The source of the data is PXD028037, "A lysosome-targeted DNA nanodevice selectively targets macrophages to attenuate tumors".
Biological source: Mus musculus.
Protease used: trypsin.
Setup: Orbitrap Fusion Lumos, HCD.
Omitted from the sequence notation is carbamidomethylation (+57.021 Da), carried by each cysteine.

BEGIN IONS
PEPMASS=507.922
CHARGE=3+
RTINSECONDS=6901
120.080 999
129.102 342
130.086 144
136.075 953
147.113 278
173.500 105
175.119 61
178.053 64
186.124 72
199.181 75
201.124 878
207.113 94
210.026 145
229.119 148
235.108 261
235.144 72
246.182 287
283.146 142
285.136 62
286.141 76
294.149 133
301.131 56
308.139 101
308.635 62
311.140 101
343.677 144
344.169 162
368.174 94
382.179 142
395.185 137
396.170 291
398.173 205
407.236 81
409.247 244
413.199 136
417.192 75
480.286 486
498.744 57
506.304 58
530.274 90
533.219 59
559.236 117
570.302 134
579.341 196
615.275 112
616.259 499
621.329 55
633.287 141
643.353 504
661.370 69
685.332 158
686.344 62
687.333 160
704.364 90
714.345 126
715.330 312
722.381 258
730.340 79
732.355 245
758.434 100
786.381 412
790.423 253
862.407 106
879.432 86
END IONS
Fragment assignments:
  147.11 y1+ +K
  246.18 y2+ +V
  409.25 y3+ +Y
  480.29 y4+ +A
  643.35 y5+ +Y
  790.42 y6+ +F
  413.20 b3+ +QFH
  633.29 b5+ +YG
  732.36 b6+ +V
  879.43 b7+ +F
  130.09 y1-NH3+
  395.19 b3-H2O+
  396.17 b3-NH3+
  559.24 b4-NH3+
  615.28 b5-H2O+
  616.26 b5-NH3+
  308.14 b5-H2O++
  308.64 b5-NH3++
  714.35 b6-H2O+
  715.33 b6-NH3+
  862.41 b7-NH3+
  704.36 a6+
  235.11 YA internal
  283.15 FY-CO internal
  285.14 FH internal
  301.13 HY internal
  311.14 FY internal
  382.18 FYA internal
  398.17 YAY internal
  120.08 F immonium
  136.08 Y immonium
Candidates: {"QFHYGVFYAYVK": "high, 99%"}
Modifications: none | Molecular formula: C77H100N16O17 | Calculated monoisotopic mass: 1520.7452 Da | Share of listed intensity explained: 62% | Cleavages seen: 8 of 11 | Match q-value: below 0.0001 | Source protein: V-type proton ATPase subunit d 2 (Atp6v0d2, Q80SY3) | Measured neutral mass: 1520.744 Da | Order not shown by the fragments: Q1-H3, Y4-G5